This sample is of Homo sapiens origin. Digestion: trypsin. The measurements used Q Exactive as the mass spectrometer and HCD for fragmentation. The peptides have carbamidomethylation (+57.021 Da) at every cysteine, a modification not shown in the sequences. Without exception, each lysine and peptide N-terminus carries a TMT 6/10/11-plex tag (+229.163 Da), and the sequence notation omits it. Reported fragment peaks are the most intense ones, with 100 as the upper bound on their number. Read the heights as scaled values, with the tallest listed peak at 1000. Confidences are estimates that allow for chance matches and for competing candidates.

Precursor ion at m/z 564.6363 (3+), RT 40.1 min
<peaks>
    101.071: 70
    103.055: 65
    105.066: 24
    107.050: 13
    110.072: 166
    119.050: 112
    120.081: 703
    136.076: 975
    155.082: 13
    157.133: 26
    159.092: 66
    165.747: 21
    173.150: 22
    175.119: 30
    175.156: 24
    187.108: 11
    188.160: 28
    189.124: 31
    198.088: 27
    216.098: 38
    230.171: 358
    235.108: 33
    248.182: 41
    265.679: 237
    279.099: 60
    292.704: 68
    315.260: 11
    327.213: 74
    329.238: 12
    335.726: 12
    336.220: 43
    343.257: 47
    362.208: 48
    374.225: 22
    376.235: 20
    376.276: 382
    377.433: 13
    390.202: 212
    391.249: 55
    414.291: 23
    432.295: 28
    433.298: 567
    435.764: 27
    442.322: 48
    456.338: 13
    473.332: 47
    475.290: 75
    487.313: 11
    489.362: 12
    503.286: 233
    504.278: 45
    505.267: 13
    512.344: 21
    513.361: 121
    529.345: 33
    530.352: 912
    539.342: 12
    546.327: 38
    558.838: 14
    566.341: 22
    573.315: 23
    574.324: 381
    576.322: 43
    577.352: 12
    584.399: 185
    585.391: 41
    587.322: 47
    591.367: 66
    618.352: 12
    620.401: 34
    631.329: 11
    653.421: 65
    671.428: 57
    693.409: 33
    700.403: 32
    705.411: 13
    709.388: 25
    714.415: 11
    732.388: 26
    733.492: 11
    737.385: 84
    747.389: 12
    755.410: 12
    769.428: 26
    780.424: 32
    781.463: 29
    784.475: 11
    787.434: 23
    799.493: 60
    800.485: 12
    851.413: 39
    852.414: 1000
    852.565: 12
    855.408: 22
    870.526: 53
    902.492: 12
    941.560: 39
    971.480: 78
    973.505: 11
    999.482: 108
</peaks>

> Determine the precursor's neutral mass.
Neutral mass = 3 × (m/z − 1.00728) = 1690.887 Da.

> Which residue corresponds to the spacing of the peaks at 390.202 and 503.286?
gap=113.084; residue=leucine or isoleucine (L/I); residue mass=113.084

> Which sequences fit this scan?
CLAYDFYPGK
Probability: 99%

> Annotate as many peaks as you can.
120.081 F immonium, 136.076 Y immonium, 155.082 internal PG, 230.171 tag ion, 235.108 internal AY, 265.679 y3^2, 279.099 internal YD, 362.208 a1, 376.276 y1, 390.202 b1, 433.298 y2, 475.290 a2, 503.286 b2, 512.344 y3-H2O, 530.352 y3, 546.327 a3, 574.324 b3, 693.409 y4, 709.388 a4, 737.385 b4, 852.414 b5, 999.482 b6

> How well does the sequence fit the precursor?
The m/z should be 564.6338 in theory, so the error is +4.5 ppm.

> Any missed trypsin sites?
Missed cleavages: none.

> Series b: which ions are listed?
b1, b2, b3, b4, b5 and b6.

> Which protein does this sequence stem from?
Zinc-alpha-2-glycoprotein (AZGP1, P25311), residues 225 to 234.